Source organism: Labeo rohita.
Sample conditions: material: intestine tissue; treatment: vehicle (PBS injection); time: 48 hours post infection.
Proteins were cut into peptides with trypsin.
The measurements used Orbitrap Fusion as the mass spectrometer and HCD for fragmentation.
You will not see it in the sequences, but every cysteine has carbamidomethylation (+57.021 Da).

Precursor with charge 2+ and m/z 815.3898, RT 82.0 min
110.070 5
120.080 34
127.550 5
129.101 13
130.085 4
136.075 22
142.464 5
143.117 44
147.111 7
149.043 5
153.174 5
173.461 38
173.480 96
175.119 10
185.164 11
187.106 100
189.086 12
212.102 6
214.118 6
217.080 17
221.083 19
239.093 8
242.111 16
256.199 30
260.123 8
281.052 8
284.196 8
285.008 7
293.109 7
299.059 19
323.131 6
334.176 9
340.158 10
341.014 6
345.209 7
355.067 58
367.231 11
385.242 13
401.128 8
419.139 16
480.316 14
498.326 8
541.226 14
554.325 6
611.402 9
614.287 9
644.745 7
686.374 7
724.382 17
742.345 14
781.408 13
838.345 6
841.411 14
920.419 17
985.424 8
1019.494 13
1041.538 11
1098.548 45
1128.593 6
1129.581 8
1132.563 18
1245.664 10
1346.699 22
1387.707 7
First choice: SESDIGSLVQYEFR
ID confidence: 0.99
Modified residues: none
Calculated mass: 1628.7682 Da
Precursor error: -1.9 ppm
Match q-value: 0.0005
From protein: Fibroblast growth factor receptor-like 1 (ROHU_005543, A0A498N205)
Protein's organism: Labeo rohita
Measured neutral mass: 1628.765 Da
Residues the ladder does not order: S1-E2, S3-D4, S7-L8, Y11-F13
Matched peaks: {"y1": 175.12, "y4": 614.29, "y5": 742.35, "y6": 841.41, "y8": 1041.54, "y9": 1098.55, "b2": 217.08, "b4": 419.14, "b4-H2O": 401.13, "a2": 189.09, "imm. F": 120.08, "imm. Y": 136.08}